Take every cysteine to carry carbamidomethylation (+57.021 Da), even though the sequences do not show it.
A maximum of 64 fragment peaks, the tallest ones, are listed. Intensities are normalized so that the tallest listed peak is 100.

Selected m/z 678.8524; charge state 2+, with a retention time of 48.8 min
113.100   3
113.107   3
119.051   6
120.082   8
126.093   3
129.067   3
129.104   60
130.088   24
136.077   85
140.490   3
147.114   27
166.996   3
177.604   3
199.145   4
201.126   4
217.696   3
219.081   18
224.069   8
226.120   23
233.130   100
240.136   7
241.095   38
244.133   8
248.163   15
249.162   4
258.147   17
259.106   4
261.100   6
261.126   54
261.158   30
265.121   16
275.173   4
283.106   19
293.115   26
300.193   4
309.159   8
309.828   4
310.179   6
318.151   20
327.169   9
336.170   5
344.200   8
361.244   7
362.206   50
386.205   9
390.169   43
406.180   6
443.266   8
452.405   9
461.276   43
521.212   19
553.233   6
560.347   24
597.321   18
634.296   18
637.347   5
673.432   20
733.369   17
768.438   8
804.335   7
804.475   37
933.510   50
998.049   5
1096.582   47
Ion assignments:
a2	233.130
imm(Y)	136.077
y1-H2O	129.104
b2	261.126
y8	933.510
y3	362.206
y9	1096.582
int(PYE)	390.169
y4	461.276
y7	804.475
y2	261.158
y1	147.114
int(YE)	293.115
y1-NH3	130.088
y5	560.347
y6	673.432
int(PYEM)	521.212
int(PYEML)	634.296
y10++	597.321
int(PYEMLV)	733.369
int(YE-CO)	265.121
y4-H2O	443.266
y3-H2O	344.200
y2-NH3	244.133
b3-H2O	406.180
b4	553.233
int(VT)	201.126
int(VV)	199.145
int(VVT)	300.193
Assignment: YPYEMLVVTNK (99%)
Chemical formula: C63H97N13O18S | Monoisotopic mass: 1355.6795 Da | Precursor mass error: +7.9 ppm | Matched intensity: 74% | Bonds covered: 10 of 10 | Source protein: Dematin (DMTN, Q08495) | Residues: 343-353

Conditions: The sample was obtained from Homo sapiens. Ion dissociation was performed by HCD.